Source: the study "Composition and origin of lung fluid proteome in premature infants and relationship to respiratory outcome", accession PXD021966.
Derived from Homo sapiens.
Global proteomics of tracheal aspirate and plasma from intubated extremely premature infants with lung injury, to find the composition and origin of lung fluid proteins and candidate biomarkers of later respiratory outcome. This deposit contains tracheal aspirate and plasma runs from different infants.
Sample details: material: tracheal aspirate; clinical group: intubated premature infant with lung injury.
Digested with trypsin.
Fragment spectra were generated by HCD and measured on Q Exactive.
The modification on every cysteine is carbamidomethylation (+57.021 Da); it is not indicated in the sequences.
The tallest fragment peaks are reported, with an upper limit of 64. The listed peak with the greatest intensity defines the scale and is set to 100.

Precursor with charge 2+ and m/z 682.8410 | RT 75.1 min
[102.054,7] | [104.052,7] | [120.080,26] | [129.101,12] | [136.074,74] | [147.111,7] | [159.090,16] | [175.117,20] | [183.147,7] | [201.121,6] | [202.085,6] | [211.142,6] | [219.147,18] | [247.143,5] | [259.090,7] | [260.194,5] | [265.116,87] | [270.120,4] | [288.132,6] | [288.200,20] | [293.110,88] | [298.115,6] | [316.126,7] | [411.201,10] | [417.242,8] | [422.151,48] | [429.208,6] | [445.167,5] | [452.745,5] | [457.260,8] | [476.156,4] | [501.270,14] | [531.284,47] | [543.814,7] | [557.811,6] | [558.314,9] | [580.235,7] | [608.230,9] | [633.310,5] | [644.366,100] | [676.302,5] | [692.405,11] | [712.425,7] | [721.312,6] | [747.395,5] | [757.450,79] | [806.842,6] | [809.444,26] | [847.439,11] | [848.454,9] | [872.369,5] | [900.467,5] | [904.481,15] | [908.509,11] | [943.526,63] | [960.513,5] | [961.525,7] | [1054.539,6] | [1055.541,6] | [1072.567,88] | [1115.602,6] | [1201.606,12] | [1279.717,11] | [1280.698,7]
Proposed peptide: YEEWLLNEIR (99%)
Modifications: none; Formula: C63H93N15O19; Intensity explained: 72%; Backbone bonds with an ion: 9 of 9; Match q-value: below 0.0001; Residues whose order the peaks leave open: none
Matched peaks:
ion	m/z
immonium E	102.054
immonium Y	136.074
immonium W	159.090
y1	175.117
internal EE	259.090
a2	265.116
internal EW-CO	288.132
y2	288.200
b2	293.110
internal EW-H2O	298.115
internal EW	316.126
internal EWL-H2O	411.201
y3	417.242
b3	422.151
internal EWL	429.208
internal EEW	445.167
y4	531.284
a4	580.235
b4	608.230
y5	644.366
b5	721.312
y6	757.450
y7	943.526
y8-NH3	1055.541
y8	1072.567
y9	1201.606